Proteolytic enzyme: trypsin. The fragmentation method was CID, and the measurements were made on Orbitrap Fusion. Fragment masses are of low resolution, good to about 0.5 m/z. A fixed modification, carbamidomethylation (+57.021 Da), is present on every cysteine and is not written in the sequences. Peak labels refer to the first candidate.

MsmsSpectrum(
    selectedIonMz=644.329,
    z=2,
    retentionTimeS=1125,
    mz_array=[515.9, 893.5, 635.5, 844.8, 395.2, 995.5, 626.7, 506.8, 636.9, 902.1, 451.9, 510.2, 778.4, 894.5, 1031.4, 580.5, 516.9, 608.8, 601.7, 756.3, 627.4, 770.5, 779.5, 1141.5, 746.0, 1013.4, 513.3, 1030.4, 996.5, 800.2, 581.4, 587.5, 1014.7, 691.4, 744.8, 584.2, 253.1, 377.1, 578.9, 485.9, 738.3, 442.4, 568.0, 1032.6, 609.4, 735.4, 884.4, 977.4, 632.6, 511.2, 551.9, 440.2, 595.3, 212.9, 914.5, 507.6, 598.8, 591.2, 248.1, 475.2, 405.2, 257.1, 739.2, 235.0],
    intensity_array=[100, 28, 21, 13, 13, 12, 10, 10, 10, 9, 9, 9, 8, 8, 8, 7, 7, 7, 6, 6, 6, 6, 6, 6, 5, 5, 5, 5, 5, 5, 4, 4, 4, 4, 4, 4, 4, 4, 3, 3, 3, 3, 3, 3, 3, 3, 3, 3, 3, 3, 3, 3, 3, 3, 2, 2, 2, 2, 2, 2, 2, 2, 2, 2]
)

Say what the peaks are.
475.2 (y(4)); 691.4 (y(6)); 778.4 (y(7)); 893.5 (y(8)); 1030.4 (y(9)); 515.9 (y(9)²⁺); 608.8 (y(10)²⁺); 395.2 (b(3)); 510.2 (b(4)); 1013.4 (b(9)); 1141.5 (b(10)); 506.8 (y(9)-H2O²⁺); 377.1 (b(3)-H2O); 995.5 (b(9)-H2O); 635.5 (p-H2O²⁺); 511.2 (b(4) 13C); 894.5 (y(8) 13C); 996.5 (b(9)-H2O 13C)

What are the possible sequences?
AWHDSSETVKK, confident